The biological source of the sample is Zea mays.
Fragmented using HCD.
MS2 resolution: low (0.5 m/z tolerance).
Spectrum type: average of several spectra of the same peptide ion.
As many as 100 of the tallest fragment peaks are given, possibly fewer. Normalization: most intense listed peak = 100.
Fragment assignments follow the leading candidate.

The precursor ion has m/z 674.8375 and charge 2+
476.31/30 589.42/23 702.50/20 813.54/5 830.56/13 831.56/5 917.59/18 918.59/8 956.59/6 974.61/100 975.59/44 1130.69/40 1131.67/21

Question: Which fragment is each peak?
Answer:
- y_3, 476.31
- y_4, 589.42
- y_5, 702.50
- y_6, 830.56
- y_7, 917.59
- y_8, 974.61
- y_10, 1130.69
- y_6-NH3, 813.54
- y_8-H2O, 956.59
- y_6 isotope, 831.56
- y_7 isotope, 918.59
- y_8 isotope, 975.59
- y_10 isotope, 1131.67

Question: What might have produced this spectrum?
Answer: {"SMGVGSQLIWDR": "99%"}

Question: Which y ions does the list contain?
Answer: y3, y4, y5, y6, y7, y8 and y10.

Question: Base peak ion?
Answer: m/z 974.61 is identified as y_8, representing the last 8 residues (GSQLIWDR), charge 1+.

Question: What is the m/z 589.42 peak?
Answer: At m/z 589.42: y_4, corresponding to the last 4 residues (IWDR), charge 1+.